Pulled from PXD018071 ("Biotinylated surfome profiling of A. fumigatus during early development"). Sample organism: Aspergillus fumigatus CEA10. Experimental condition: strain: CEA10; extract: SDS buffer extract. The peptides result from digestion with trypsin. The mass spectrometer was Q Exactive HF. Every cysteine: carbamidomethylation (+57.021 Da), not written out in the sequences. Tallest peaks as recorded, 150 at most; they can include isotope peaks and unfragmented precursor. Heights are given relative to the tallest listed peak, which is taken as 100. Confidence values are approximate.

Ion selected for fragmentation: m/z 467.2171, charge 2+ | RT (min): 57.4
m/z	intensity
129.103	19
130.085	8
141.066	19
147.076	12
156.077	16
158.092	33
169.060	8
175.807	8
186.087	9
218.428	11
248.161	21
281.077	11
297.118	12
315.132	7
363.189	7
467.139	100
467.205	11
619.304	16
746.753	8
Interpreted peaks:
ion	m/z
y2 +TK	248.161
y3 +D	363.189
y6 +ANA	619.304
b2 +NA	186.087
b3 +E	315.132
y1-H2O	129.103
y1-NH3	130.085
b2-NH3	169.060
b3-H2O	297.118
a2	158.092
Best match: NAEANADTK (confidence 0.99)
Modifications: none; Formula: C36H60N12O17; Intensity explained: 42%; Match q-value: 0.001; Organism: Aspergillus fumigatus; Neutral mass: 932.420 Da; Stretches of unproven order: N1-A2, A4-A6, T8-K9